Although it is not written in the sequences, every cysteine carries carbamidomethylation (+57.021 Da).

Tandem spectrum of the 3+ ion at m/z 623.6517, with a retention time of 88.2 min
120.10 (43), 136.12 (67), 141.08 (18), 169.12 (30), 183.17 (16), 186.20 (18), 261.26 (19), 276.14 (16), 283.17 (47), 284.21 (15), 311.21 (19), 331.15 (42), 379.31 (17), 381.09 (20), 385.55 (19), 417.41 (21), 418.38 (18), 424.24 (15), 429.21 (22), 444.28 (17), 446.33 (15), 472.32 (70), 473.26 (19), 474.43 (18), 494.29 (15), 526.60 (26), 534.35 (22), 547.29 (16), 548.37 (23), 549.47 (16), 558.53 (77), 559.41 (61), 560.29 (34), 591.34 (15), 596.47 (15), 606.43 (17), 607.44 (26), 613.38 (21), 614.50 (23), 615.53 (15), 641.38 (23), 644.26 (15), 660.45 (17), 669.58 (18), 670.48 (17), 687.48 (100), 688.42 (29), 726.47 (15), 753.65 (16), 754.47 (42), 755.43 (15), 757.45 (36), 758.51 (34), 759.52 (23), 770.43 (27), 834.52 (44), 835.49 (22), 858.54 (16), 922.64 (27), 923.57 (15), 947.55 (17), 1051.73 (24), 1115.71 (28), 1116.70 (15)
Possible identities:
1) FYCGLLPALM(ox)QSPLSR, 99%
Modified residues: oxidation on M10
Formula: C84H133N21O23S2
Calculated mass: 1867.9325 Da
Error: +0.4 ppm
Matched intensity: 49%
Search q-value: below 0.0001
Protein: MC family transporter, putative (TGME49_208790, A0A125YYK4)
Residues: 93-108
Measured neutral mass: 1867.933 Da
Order not fixed by the main ion series: F1-Y2, C3-L5, P7-A8, P13-R16
Explained peaks: 120.10 [immonium F], 136.12 [immonium Y], 283.17 [a2], 311.21 [b2], 472.32 [y4], 473.26 [y4 isotope], 558.53 [y10^2+], 559.41 [y5], 613.38 [a5], 641.38 [b5], 687.48 [y6], 688.42 [y6 isotope], 726.47 [a6], 754.47 [b6], 755.43 [b6 isotope], 834.52 [y7], 835.49 [y7 isotope], 922.64 [b8], 923.57 [b8 isotope], 947.55 [y8], 1115.71 [y10], 1116.70 [y10 isotope]

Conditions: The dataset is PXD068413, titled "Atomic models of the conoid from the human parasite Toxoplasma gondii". Species: Toxoplasma gondii. Cleaved with trypsin. Instrument = Orbitrap Eclipse. Fragment masses are of low resolution, good to about 0.5 m/z.